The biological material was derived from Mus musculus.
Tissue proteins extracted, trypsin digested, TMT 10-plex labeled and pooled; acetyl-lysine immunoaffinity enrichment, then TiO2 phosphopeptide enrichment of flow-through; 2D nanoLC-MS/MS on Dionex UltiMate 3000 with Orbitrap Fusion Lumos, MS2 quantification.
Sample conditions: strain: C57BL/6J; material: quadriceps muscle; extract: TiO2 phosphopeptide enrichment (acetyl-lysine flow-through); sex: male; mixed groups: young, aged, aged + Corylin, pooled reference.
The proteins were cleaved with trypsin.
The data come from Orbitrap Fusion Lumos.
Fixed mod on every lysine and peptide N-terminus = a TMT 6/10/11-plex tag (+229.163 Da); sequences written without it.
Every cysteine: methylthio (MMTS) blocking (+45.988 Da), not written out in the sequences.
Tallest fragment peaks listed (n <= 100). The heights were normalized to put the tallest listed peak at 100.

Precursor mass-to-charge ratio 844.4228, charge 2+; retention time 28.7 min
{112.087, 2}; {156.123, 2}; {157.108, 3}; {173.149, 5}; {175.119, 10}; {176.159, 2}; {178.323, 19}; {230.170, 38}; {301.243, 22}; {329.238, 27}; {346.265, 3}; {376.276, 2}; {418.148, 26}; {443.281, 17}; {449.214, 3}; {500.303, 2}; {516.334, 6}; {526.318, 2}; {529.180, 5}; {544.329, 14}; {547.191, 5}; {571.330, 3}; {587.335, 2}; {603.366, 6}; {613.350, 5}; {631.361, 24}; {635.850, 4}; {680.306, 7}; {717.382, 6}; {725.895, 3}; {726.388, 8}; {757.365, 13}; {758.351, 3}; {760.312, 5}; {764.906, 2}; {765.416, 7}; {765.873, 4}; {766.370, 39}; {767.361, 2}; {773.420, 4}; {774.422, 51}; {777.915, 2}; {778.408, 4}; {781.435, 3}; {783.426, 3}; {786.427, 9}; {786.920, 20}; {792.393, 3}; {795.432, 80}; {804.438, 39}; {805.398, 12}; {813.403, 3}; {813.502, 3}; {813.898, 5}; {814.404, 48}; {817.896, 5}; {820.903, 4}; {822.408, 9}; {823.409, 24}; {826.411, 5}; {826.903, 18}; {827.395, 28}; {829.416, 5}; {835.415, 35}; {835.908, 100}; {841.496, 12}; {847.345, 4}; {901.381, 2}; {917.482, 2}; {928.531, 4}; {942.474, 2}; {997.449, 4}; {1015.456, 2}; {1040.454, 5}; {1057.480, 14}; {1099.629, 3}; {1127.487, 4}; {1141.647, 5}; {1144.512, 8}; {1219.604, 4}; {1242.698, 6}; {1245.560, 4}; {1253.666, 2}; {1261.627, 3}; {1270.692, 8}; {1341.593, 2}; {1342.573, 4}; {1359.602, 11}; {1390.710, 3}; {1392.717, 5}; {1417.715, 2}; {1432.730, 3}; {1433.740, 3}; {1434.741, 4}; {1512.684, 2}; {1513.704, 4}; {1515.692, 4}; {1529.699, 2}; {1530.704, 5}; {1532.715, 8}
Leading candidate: VNTSPISGREY[Phospho]R (prob. 99%)
Modified residues: phosphorylation on Y11 | Precursor error: +1.0 ppm | Share of listed intensity explained: 53% | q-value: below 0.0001 | Protein: Titin (Ttn, A2ASS6) | Protein positions: 29595-29606 | Species: Mus musculus | Order not shown by the fragments: P5-I6, G8-R9
Assignments: precursor-NH3^2 (835.908) | precursor-H3PO4^2 (795.432) | whole tag (230.170) | precursor-H2O^2 (835.415) | b1 (329.238) | y2 (418.148) | b4 (631.361) | a1 (301.243) | b2 (443.281) | b3 (544.329) | y8 (1057.480) | b11^2 (757.365) | b6 (841.496) | y11 (1359.602) | y1 (175.119) | b10 (1270.692) | y9 (1144.512) | y11^2 (680.306) | a3 (516.334) | a4 (603.366) | a10 (1242.698) | b4-H2O (613.350) | y5 (760.312) | y3 (547.191) | y8-NH3 (1040.454) | y3-H2O (529.180) | b9 (1141.647) | b10^2 (635.850) | b7 (928.531) | y6 (847.345) | y9-NH3 (1127.487) | y10 (1245.560) | y11-NH3 (1342.573) | b9^2 (571.330) | a6 (813.502) | y1-H2O (157.108) | b10-NH3 (1253.666) | b3-H2O (526.318) | imm R-NH3 (112.087) | y11-H2O (1341.593)